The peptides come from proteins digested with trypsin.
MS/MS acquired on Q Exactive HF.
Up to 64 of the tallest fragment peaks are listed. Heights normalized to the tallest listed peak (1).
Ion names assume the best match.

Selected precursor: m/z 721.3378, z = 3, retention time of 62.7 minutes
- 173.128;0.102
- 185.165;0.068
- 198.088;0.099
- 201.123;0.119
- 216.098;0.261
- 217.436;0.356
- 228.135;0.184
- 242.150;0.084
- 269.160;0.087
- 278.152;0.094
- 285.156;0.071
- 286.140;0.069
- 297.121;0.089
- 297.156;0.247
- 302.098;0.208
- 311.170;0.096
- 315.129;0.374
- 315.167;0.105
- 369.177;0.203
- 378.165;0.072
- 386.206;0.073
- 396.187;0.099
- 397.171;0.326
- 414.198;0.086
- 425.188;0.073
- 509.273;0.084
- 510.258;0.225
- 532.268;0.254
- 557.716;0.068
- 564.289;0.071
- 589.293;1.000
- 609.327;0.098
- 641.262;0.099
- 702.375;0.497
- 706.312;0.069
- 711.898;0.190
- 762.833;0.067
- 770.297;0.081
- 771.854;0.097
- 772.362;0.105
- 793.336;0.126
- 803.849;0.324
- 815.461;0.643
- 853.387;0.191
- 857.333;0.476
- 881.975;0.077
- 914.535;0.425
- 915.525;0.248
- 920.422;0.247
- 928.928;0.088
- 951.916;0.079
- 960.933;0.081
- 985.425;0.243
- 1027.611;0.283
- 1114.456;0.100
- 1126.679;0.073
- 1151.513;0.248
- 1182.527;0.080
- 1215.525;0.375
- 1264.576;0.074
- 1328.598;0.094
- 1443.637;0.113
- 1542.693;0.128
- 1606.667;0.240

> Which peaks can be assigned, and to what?
278.152 is y2 +MK; 425.188 is y3 +M[+15.9949]; 641.262 is y5 +SE; 770.297 is y6 +E; 857.333 is y7 +S; 985.425 is y8 +K; 1114.456 is y9 +E; 1215.525 is y10 +T; 1328.598 is y11 +L; 1443.637 is y12 +D; 1606.667 is y13 +Y; 803.849 is y13(2+); 853.387 is y14(2+) +V; 960.933 is y16(2+) +NT; 242.150 is b3 +AGI; 793.336 is y7-CH4SO; 1151.513 is y10-CH4SO; 1542.693 is y13-CH4SO; 771.854 is y13-CH4SO(2+); 928.928 is y16-CH4SO(2+); 951.916 is y16-H2O(2+); 285.156 is int GIN; 297.156 is int NTV-H2O; 315.167 is int NTV; 378.165 is int VYD; 772.362 is y13-CH4SO(2+) M+1

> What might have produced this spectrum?
AGINTVYDLTEKSESEM[+15.9949]MK 95%; else AGINTVYDLTEKSESEMM[+15.9949]K 5%
The doubt is over which residue is modified.
Apparently also in the isolation window: QGEVLVIIGPSGSGK (2+, m/z 720.91): 315.129 is b3; 414.198 is b4; 532.268 is y6; 589.293 is y7; 702.375 is y8; 815.461 is y9; 1027.611 is y11; 1126.679 is y12